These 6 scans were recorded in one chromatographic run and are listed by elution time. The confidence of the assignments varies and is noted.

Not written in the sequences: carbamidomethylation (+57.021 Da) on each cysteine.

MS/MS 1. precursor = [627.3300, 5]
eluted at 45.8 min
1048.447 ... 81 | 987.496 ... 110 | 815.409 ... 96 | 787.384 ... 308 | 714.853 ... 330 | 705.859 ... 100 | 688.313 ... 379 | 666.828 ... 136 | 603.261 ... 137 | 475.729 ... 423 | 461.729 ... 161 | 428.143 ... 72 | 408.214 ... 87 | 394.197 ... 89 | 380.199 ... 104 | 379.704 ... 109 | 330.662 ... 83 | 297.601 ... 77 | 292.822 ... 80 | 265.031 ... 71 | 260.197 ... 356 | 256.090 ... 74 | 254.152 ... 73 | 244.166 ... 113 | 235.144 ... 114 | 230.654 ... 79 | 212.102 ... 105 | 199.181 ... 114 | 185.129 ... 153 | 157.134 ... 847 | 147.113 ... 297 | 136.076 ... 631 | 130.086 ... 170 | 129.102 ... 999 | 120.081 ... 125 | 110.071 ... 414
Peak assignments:
- 147.113: y1 +K
- 379.704: y6 2+
- 815.409: y7 +G
- 408.214: y7 2+
- 987.496: y9 +TA
- 714.853: y13 2+
- 185.129: b2 +AL
- 688.313: b6
- 787.384: b7 +V
- 394.197: b7 2+
- 475.729: b8 2+ +Y
- 129.102: y1-H2O
- 130.086: y1-NH3
- 705.859: y13-H2O 2+
- 666.828: b12-H2O 2+
- 157.134: a2
- 212.102: PN internal
- 244.166: TK[Methyl] internal
- 110.071: immonium H
- 136.076: immonium Y
Assignment: ALNDHHVYLEGTLLKPNMVTAGHACTK[Methyl]K (35%)
Precursor neutral mass: 3131.614 Da

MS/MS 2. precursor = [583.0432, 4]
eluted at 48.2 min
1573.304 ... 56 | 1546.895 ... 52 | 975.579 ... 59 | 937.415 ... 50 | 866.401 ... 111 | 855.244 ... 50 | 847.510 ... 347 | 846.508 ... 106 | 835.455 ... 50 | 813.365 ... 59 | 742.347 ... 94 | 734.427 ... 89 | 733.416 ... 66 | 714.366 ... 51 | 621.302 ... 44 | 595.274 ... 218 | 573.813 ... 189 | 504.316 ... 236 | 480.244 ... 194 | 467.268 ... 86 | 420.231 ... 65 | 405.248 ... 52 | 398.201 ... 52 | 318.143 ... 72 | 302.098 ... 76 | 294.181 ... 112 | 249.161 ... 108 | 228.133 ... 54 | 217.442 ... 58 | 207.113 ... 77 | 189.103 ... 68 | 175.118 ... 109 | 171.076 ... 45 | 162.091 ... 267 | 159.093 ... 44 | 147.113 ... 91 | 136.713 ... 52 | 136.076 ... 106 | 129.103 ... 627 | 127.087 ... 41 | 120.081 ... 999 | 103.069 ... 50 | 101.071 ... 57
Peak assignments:
- 147.113: y1 +K
- 294.181: y2 +F
- 480.244: y4 +GE
- 595.274: y5 +N[Deamidated]
- 742.347: y6 +F
- 813.365: y7 +A
- 405.248: b3 +LYK
- 504.316: b4 +V
- 129.103: y1-H2O
- 249.161: a2
- 302.098: N[Deamidated]GE internal
- 398.201: PDGK internal
- 101.071: immonium Q
- 120.081: immonium F
- 136.076: immonium Y
Assignment: LYKVPDGKPENQFAFN[Deamidated]GEFK (90%)
Mods: deamidation on N16
Formula: C109H157N25O32
Backbone bonds with an ion: 8 of 19
Source protein: Inorganic pyrophosphatase 2, mitochondrial (PPA2, Q9H2U2)
Precursor neutral mass: 2328.144 Da
Order not shown by the fragments: L1-K3, P5-F13, G17-E18

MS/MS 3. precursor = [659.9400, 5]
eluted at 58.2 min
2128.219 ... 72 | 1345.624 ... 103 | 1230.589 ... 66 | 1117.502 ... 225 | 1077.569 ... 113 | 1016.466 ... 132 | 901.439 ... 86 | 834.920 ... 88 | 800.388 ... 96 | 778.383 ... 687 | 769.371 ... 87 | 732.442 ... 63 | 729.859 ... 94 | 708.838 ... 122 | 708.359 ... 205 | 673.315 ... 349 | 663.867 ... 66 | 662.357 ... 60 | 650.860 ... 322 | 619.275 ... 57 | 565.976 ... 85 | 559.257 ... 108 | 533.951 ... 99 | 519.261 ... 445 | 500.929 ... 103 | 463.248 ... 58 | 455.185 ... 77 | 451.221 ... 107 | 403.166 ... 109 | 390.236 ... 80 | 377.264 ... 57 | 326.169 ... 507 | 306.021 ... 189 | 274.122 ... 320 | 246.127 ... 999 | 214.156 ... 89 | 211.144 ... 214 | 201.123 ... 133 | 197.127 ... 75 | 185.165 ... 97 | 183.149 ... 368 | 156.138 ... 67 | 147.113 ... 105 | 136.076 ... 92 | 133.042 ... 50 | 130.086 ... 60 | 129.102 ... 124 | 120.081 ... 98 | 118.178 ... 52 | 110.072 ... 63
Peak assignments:
- 147.113: y1 +K
- 390.236: y4 +AAT
- 800.388: y8
- 901.439: y9 +T
- 451.221: y9 2+
- 1016.466: y10 +D
- 1117.502: y11 +T
- 559.257: y11 2+
- 1230.589: y12 +L
- 1345.624: y13 +D
- 673.315: y13 2+
- 729.859: y14 2+ +L
- 778.383: y15 2+ +P
- 519.261: y15 3+
- 834.920: y16 2+ +L
- 274.122: b2 +CL
- 403.166: b3 +E
- 708.359: b12 2+
- 129.102: y1-H2O
- 130.086: y1-NH3
- 769.371: y15-H2O 2+
- 133.042: a1
- 246.127: a2
- 183.149: LP-CO internal
- 211.144: LP internal
- 326.169: PLD internal
- 110.072: immonium H
Assignment: CLEN[Deamidated]GNLKEKDILVLPLDLTDTGSHEAATK (65%) / CLENGN[Deamidated]LKEKDILVLPLDLTDTGSHEAATK (15%) / CLENGNLKEKDILVLPLDLTDTGSHEAATK picked at isotope +1 (10%)
The 1 Da shift has two readings: isotope or deamidation.
Source protein: Dehydrogenase/reductase SDR family member 7 (DHRS7, Q9Y394)
Precursor neutral mass: 3294.664 Da

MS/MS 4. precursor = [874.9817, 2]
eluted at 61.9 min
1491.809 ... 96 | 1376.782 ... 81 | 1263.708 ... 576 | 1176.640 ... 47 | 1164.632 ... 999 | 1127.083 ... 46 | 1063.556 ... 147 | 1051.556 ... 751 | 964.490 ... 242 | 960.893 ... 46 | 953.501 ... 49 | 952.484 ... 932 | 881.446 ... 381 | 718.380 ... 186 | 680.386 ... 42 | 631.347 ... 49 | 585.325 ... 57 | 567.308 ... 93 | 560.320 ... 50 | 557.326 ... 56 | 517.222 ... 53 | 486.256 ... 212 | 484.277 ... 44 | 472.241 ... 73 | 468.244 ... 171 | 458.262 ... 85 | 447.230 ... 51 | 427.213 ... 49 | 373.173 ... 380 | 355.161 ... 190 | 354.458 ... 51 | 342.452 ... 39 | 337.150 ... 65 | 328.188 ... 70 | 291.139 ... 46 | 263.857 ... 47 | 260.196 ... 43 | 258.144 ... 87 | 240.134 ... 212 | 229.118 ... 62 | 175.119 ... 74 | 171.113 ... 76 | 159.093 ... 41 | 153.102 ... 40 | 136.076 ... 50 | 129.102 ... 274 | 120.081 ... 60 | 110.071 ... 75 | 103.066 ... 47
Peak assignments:
- 175.119: y1 +R
- 447.230: y4 +GSQ
- 560.320: y5 +L
- 631.347: y6 +A
- 718.380: y7 +S
- 881.446: y8 +Y
- 952.484: y9 +A
- 1051.556: y10 +V
- 1164.632: y11 +L
- 1263.708: y12 +V
- 1376.782: y13 +I
- 1491.809: y14 +D
- 258.144: b2 +[Acetyl]-SK
- 373.173: b3 +D
- 486.256: b4 +I
- 585.325: b5 +V
- 680.386: b13 2+
- 240.134: b2-H2O
- 355.161: b3-H2O
- 468.244: b4-H2O
- 567.308: b5-H2O
- 458.262: a4
- 557.326: a5
- 171.113: VA internal
- 229.118: DI internal
- 328.188: DIV internal
- 136.076: immonium Y
Assignment: [Acetyl]-SKDIVLVAYSALGSQR (80%) / SK[Acetyl]DIVLVAYSALGSQR (10%)
These differ only in where the modification sits.
Precursor neutral mass: 1747.949 Da

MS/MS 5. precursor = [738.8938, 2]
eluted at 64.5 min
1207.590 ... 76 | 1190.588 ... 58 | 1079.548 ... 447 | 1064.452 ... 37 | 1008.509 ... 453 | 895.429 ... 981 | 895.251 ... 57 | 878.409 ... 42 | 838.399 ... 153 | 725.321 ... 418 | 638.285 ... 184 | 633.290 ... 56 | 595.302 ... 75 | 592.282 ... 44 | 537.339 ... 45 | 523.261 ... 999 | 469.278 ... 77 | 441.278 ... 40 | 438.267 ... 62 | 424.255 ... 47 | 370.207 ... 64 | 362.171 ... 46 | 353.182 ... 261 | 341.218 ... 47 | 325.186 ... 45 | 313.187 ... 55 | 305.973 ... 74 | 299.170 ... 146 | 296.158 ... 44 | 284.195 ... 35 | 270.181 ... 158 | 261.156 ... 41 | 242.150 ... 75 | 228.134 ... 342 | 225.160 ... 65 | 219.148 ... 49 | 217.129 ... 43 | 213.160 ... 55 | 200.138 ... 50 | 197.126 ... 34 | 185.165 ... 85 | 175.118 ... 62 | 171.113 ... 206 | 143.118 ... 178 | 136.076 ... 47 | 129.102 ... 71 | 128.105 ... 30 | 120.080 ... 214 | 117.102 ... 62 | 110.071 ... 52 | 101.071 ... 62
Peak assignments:
- 175.118: y1 +R
- 523.261: y4 +FNS
- 638.285: y5 +N[Deamidated]
- 725.321: y6 +S
- 838.399: y7 +L
- 895.429: y8 +G
- 1008.509: y9 +L
- 1079.548: y10 +A
- 1207.590: y11 +Q
- 171.113: b2 +GL
- 270.181: b3 +V
- 469.278: b5 +QA
- 878.409: y8-NH3
- 1190.588: y11-NH3
- 595.302: y11-H2O 2+
- 143.118: a2
- 441.278: a5
- 185.165: LV-CO internal
- 200.138: VQ-CO internal
- 213.160: LV internal
- 228.134: VQ internal
- 242.150: ALG internal
- 284.195: LGL internal
- 299.170: VQA internal
- 313.187: QAL internal
- 341.218: LVQ internal
- 370.207: QALG internal
- 101.071: immonium Q
- 120.080: immonium F
Assignment: GLVQALGLSN[Deamidated]FNSR (98%)
Mods: deamidation on N10
Formula: C64H105N19O21
Backbone bonds with an ion: 10 of 13
Source protein: Aldo-keto reductase family 1 member A1 (AKR1A1, P14550)
Precursor neutral mass: 1475.773 Da
Order not shown by the fragments: G1-L2, F11-S13

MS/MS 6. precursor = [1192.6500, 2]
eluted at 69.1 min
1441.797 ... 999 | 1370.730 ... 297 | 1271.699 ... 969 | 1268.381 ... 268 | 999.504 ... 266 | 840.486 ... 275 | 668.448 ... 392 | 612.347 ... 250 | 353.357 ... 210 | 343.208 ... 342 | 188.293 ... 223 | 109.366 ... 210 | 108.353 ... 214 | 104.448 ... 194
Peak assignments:
- 343.208: y3 +PAR
- 668.448: y6 +LIV
- 840.486: y8 +GD
- 1271.699: y12
- 1441.797: y14 +AV
Assignment: GIIEMADLVAVTKSDGDLIVPAR picked at isotope +1 (60%)
Precursor neutral mass: 2383.285 Da (M+1 peak)

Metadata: Sample organism: Homo sapiens. Conditions of this sample: run type: fraction series; material: kidney cortex biopsy, pooled; fraction: gel slice 16. Digestion enzyme: trypsin. Acquisition was done on Q Exactive HF.